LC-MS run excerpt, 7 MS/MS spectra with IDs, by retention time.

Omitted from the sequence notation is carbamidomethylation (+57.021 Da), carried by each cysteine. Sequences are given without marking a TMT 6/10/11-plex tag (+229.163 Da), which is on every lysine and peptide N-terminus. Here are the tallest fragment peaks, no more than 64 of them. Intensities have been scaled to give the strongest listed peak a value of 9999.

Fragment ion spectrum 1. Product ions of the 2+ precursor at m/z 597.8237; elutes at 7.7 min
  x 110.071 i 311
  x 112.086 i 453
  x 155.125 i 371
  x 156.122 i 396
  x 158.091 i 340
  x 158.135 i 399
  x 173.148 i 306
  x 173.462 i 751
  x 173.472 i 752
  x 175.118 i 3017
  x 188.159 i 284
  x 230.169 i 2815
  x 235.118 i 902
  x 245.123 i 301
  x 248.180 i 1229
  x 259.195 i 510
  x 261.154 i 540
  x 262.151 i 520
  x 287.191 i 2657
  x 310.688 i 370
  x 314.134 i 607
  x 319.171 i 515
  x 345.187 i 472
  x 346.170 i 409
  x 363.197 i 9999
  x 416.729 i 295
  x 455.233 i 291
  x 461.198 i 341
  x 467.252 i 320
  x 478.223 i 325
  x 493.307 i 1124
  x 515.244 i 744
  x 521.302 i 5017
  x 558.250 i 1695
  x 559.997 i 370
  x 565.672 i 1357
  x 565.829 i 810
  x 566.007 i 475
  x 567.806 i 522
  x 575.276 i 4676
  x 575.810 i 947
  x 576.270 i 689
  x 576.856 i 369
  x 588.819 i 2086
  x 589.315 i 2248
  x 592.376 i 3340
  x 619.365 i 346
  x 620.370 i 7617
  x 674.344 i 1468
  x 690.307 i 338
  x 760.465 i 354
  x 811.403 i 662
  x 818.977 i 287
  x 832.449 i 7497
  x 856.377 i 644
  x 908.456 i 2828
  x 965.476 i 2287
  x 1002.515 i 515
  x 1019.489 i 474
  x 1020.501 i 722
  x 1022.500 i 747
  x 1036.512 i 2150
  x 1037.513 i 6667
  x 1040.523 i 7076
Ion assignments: 175.118: y1, 262.151: y2, 363.197: y3, 478.223: y4, 575.276: y5, 674.344: y6, 811.403: y7, 908.456: y8, 287.191: b1, 521.302: b3, 620.370: b4, 310.688: b4++, 832.449: b6, 416.729: b6++, 467.252: b7++, 158.091: y1-NH3, 245.123: y2-NH3, 345.187: y3-H2O, 346.170: y3-NH3, 461.198: y4-NH3, 558.250: y5-NH3, 1002.515: b8-H2O, 259.195: a1, 493.307: a3, 592.376: a4, 588.819: precursor-H2O++, 589.315: precursor-NH3++, 235.118: internal PH, 314.134: internal PDT, 110.071: imm. H, 112.086: imm. R-NH3, 230.169: cleaved tag
Interpretation: GPHVPDTSR
Certainty: 0.99
Modified residues: only the fixed ones
Cleavages seen: 8 of 8

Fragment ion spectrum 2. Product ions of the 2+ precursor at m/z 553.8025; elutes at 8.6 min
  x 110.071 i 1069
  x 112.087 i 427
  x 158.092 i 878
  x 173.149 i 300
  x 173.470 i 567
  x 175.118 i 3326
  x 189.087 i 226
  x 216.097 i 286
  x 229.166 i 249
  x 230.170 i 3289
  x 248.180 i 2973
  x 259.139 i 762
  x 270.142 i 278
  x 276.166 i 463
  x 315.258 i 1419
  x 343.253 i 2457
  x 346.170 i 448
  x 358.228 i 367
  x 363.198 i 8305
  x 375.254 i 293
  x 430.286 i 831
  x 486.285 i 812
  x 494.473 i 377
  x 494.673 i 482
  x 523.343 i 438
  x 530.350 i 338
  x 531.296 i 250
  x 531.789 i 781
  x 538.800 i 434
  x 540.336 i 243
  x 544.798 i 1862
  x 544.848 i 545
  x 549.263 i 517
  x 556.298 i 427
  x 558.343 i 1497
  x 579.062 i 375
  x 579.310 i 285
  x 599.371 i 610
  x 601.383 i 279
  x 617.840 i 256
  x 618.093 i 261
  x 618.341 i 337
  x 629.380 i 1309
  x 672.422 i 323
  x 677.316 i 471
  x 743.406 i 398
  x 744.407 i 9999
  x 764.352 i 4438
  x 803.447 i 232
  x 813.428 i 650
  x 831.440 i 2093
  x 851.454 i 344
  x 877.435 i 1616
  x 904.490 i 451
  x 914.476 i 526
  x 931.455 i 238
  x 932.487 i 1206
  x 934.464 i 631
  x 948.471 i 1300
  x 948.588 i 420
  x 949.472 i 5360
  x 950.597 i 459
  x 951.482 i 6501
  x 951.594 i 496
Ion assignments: 175.118: y1, 276.166: y2, 363.198: y3, 549.263: y5, 677.316: y6, 764.352: y7, 343.253: b1, 430.286: b2, 558.343: b3, 629.380: b4, 744.407: b5, 831.440: b6, 932.487: b7, 158.092: y1-NH3, 259.139: y2-NH3, 346.170: y3-NH3, 540.336: b3-H2O, 813.428: b6-H2O, 914.476: b7-H2O, 315.258: a1, 530.350: a3, 601.383: a4, 803.447: a6, 904.490: a7, 544.798: precursor-H2O++, 189.087: internal ST, 216.097: internal SQ, 112.087: imm. R-NH3, 230.170: cleaved tag
Interpretation: ISQADSTR
Certainty: 0.99
Modified residues: only the fixed ones
Cleavages seen: 7 of 7

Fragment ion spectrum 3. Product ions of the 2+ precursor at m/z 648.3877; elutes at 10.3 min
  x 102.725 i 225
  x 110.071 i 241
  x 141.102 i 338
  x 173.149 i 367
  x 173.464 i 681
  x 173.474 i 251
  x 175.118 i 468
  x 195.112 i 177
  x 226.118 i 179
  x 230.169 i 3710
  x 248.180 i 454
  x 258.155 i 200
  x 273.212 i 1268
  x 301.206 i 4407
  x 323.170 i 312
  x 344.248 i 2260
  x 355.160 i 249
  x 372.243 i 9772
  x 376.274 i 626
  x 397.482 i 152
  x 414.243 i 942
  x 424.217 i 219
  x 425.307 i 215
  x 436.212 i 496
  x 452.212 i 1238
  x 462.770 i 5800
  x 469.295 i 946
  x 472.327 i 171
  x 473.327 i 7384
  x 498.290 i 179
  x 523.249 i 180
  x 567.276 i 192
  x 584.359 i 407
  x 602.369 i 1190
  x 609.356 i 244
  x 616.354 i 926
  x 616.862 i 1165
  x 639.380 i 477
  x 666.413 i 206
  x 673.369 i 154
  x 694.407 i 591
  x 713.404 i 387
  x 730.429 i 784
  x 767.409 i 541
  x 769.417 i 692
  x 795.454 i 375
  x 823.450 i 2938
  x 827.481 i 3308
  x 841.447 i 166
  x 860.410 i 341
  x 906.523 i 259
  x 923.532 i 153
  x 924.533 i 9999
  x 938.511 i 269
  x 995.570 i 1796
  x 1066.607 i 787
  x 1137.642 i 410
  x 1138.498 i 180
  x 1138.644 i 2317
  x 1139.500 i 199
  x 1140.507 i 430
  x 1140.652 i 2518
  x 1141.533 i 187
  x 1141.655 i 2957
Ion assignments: 376.274: y1, 473.327: y2, 602.369: y3, 730.429: y4, 827.481: y5, 414.243: y5++, 924.533: y6, 462.770: y6++, 995.570: y7, 498.290: y7++, 301.206: b1, 372.243: b2, 469.295: b3, 694.407: b5, 823.450: b6, 584.359: y3-H2O, 713.404: y4-NH3, 906.523: y6-H2O, 273.212: a1, 344.248: a2, 666.413: a5, 795.454: a6, 639.380: precursor-H2O++, 195.112: internal PP, 226.118: internal PQ, 323.170: internal PPQ, 355.160: internal PQE, 452.212: internal PPQE, 230.169: cleaved tag
Interpretation: AAPPQEPK
Certainty: 0.99
Modified residues: only the fixed ones
Cleavages seen: 7 of 7

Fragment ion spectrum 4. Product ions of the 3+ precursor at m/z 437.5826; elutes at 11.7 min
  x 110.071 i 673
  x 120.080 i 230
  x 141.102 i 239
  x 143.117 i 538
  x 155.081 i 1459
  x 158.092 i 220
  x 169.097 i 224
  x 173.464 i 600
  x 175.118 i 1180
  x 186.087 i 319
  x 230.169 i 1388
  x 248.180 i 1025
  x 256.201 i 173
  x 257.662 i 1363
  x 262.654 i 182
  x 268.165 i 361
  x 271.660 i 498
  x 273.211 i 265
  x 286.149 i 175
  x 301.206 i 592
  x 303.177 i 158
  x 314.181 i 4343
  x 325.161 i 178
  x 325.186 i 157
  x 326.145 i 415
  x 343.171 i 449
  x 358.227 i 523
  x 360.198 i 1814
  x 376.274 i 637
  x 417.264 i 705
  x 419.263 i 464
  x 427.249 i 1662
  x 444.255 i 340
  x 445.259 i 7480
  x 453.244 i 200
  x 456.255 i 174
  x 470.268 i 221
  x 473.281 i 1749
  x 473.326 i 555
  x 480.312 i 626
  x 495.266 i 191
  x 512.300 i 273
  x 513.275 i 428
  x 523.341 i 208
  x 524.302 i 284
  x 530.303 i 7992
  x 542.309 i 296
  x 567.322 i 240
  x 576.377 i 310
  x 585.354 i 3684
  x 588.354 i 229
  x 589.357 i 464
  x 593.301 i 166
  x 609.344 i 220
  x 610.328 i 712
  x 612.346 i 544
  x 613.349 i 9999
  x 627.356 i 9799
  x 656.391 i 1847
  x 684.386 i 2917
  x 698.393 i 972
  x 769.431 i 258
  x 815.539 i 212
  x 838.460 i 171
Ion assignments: 175.118: y1, 303.177: y2, 360.198: y3, 473.281: y4, 530.303: y5, 627.356: y6, 314.181: y6++, 698.393: y7, 769.431: y8, 301.206: b1, 358.227: b2, 445.259: b3, 542.309: b4, 613.349: b5, 684.386: b6, 838.460: b8, 158.092: y1-NH3, 286.149: y2-NH3, 343.171: y3-NH3, 456.255: y4-NH3, 513.275: y5-NH3, 610.328: y6-NH3, 427.249: b3-H2O, 524.302: b4-H2O, 273.211: a1, 417.264: a3, 585.354: a5, 656.391: a6, 141.102: internal PA-CO, 155.081: internal PG, 169.097: internal PA, 186.087: internal GQ, 268.165: internal PGL, 325.186: internal PGLG, 453.244: internal PGLGQ, 230.169: cleaved tag
Interpretation: AGSPAAPGLGQR
Certainty: 0.99
Modified residues: only the fixed ones
Cleavages seen: 11 of 11

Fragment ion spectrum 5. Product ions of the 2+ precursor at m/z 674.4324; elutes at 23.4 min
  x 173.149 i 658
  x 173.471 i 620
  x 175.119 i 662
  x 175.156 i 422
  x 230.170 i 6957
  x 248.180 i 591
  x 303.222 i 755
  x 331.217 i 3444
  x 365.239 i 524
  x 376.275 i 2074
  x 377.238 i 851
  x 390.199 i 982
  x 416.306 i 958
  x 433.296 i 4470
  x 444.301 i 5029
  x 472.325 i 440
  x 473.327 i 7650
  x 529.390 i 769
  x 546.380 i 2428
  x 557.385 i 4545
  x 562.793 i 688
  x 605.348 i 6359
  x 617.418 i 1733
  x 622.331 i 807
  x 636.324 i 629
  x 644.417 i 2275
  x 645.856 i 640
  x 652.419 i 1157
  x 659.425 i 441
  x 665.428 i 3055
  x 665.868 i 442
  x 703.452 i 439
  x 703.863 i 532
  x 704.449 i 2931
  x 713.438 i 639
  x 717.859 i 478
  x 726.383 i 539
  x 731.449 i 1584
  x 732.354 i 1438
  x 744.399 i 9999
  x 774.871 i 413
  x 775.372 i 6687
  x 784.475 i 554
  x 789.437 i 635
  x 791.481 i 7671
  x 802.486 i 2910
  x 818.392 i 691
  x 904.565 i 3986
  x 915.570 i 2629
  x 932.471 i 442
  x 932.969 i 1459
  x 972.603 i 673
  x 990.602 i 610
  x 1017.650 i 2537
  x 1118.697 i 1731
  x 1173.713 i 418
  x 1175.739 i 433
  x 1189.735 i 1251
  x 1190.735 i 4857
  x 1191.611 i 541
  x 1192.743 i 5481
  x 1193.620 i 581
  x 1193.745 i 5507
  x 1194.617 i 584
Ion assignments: 376.275: y1, 433.296: y2, 546.380: y3, 617.418: y4, 704.449: y5, 791.481: y6, 904.565: y7, 1017.650: y8, 331.217: b1, 444.301: b2, 557.385: b3, 644.417: b4, 731.449: b5, 802.486: b6, 915.570: b7, 713.438: b5-H2O, 784.475: b6-H2O, 303.222: a1, 416.306: a2, 529.390: a3, 703.452: a5, 665.428: precursor-H2O++, 230.170: cleaved tag
Interpretation: TLISSAIGK
Certainty: 0.99
Modified residues: only the fixed ones
Cleavages seen: 8 of 8

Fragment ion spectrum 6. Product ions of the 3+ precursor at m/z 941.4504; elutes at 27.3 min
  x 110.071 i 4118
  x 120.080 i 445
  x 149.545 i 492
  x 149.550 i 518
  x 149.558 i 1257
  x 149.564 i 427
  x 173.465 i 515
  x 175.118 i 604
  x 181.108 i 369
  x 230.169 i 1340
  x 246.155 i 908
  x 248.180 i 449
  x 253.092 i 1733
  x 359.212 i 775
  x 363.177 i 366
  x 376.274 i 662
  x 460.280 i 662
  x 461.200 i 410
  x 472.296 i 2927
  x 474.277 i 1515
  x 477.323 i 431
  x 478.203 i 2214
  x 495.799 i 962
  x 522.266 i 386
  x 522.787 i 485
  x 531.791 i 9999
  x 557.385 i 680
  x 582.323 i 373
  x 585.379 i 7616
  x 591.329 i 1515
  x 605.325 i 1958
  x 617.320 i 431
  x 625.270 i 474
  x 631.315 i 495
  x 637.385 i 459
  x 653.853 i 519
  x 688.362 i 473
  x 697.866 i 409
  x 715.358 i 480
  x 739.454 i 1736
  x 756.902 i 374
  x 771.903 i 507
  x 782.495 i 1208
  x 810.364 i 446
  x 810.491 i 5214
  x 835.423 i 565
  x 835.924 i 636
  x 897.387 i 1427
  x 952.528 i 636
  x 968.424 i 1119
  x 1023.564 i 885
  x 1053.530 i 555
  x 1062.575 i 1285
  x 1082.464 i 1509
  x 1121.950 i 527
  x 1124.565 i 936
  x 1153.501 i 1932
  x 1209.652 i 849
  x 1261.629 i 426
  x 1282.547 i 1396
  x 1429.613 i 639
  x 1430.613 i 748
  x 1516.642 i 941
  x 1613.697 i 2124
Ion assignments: 175.118: y1, 246.155: y2, 522.266: y4, 897.387: y7, 968.424: y8, 1082.464: y9, 1153.501: y10, 1282.547: y11, 1429.613: y12, 1516.642: y13, 1613.697: y14, 359.212: b1, 472.296: b2, 585.379: b3, 739.454: b5, 810.491: b6, 474.277: b7++, 1062.575: b8, 531.791: b8++, 1209.652: b9, 605.325: b9++, 653.853: b10++, 835.423: b13++, 522.787: b8-H2O++, 688.362: b11-H2O++, 557.385: a3, 782.495: a6, 253.092: internal HD, 363.177: internal PGAH, 461.200: internal PSFE, 478.203: internal PGAHD, 625.270: internal PGAHDF, 110.071: imm. H, 120.080: imm. F, 230.169: cleaved tag, 835.924: b13++ 13C, 1430.613: y12 13C
Interpretation: ELIPGAHDFPSFEANASCQFEAR
Certainty: 0.99
Modified residues: only the fixed ones
Cleavages seen: 18 of 22

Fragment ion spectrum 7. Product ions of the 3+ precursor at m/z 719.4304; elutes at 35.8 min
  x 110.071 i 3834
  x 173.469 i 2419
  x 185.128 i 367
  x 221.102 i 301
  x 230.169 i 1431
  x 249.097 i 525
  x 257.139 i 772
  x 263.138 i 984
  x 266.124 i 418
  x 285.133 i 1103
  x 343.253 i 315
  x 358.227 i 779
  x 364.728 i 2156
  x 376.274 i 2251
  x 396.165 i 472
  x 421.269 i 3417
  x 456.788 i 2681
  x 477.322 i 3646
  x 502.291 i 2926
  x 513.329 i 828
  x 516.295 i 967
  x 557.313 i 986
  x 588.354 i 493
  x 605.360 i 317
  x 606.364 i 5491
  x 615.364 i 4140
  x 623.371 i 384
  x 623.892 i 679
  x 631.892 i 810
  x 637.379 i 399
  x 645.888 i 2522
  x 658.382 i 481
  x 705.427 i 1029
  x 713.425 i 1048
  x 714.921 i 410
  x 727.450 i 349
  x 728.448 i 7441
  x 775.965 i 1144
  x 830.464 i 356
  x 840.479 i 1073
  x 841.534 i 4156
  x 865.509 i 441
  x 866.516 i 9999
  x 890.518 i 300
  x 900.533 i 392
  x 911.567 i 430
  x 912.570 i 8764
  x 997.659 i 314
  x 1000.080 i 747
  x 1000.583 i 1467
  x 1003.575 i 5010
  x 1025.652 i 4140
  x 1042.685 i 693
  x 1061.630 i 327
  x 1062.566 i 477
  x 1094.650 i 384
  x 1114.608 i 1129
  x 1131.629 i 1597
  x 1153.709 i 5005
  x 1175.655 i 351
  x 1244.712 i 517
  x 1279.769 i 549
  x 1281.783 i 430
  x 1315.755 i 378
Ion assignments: 376.274: y1, 477.322: y2, 606.364: y3, 866.516: y5, 1003.575: y6, 502.291: y6++, 1131.629: y7, 1244.712: y8, 1315.755: y9, 658.382: y9++, 714.921: y10++, 358.227: b1, 516.295: b3, 615.364: b4, 728.448: b5, 841.534: b6, 912.570: b7, 1025.652: b8, 1153.709: b9, 645.888: b10++, 775.965: b12++, 840.479: b13++, 588.354: y3-H2O, 1114.608: y7-NH3, 557.313: y7-H2O++, 637.379: b10-NH3++, 997.659: a8, 713.425: precursor-H2O+++, 185.128: internal LA, 257.139: internal HF-CO, 266.124: internal QH, 285.133: internal HF, 110.071: imm. H, 230.169: cleaved tag
Interpretation: QSAVILAIQHFLETK
Certainty: 0.99
Modified residues: only the fixed ones
Cleavages seen: 12 of 14

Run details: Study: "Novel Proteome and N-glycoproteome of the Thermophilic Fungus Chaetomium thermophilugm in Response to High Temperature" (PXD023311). Taxonomy: Thermochaetoides thermophila. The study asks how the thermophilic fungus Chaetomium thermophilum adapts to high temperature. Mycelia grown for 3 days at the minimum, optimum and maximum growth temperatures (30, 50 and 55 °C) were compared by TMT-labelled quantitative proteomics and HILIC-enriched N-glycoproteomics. Sample conditions: strain: CGMCC 3.17990; material: mycelium; medium: CCM medium; time: 3 days growth; temperature: 30, 50 and 55 °C mixed in one TMT set; fraction: 14. Enzyme: trypsin. The spectra come from Q Exactive Plus, and fragmentation was by HCD.